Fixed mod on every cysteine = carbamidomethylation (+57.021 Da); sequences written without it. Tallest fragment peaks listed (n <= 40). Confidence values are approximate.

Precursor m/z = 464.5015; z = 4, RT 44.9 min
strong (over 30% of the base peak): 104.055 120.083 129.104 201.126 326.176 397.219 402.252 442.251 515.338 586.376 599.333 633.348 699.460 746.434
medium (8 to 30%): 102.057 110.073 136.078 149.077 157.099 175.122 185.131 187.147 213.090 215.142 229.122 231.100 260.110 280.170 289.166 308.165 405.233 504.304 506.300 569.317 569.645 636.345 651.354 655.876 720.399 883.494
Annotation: {"imm E": 102.06, "imm M": 104.06, "imm H": 110.07, "y1": 175.12, "b2": 260.11, "y3": 405.23, "y7++": 442.25, "y4": 504.30, "y8++": 506.30, "y10++": 599.33, "y5": 633.35, "y11++": 655.88, "y12++": 720.40, "y6": 746.43, "y7": 883.49}
Rank 1: MQGVEIADKHIEVMVR [0.99]
Mods: none | Theoretical neutral mass: 1853.9492 Da | Share of listed intensity explained: 32% | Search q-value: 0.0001 | From protein: DNA-directed RNA polymerase subunit beta' (rpoC, A0A1D2KGW4) | Protein positions: 1057-1072 | Organism: Brochothrix thermosphacta | Measured neutral mass: 1853.977 Da

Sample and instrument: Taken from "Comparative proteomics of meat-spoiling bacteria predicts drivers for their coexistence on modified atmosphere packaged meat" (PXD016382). Sample conditions: material: bacterial cells; medium: meat simulation medium; time: exponential growth phase. Proteolysis: trypsin. These are HCD spectra acquired on Q Exactive HF-X.